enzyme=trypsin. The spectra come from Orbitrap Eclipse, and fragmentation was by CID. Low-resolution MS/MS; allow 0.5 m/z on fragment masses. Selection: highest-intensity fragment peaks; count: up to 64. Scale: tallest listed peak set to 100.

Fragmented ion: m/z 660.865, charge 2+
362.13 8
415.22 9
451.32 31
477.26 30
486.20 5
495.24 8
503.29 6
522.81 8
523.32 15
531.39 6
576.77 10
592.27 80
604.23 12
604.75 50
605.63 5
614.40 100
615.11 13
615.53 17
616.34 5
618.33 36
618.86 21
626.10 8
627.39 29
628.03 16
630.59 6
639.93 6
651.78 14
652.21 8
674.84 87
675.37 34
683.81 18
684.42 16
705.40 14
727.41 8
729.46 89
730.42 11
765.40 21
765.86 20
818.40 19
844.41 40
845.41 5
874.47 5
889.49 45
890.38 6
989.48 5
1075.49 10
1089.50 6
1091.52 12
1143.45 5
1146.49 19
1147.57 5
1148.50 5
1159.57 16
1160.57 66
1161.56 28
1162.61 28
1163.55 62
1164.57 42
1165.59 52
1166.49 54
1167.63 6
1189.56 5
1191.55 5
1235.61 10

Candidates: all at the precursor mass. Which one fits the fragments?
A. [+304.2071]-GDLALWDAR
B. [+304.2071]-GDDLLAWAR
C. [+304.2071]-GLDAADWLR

Choice B, [+304.2071]-GDDLLAWAR. Matched b and y ions per candidate: 5 for A, 12 for B and 2 for C.

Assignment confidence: 99%
Fragment ions: 362.13: b1 | 415.22: y3-NH3 | 477.26: b2 | 486.20: y4-NH3 | 503.29: y4 | 592.27: b3 | 651.78: parent-H2O²⁺ | 705.40: b4 | 729.46: y6 | 730.42: y6 13C | 818.40: b5 | 844.41: y7 | 845.41: y7 13C | 889.49: b6 | 890.38: b6 13C | 1075.49: b7 | 1146.49: b8 | 1147.57: b8 13C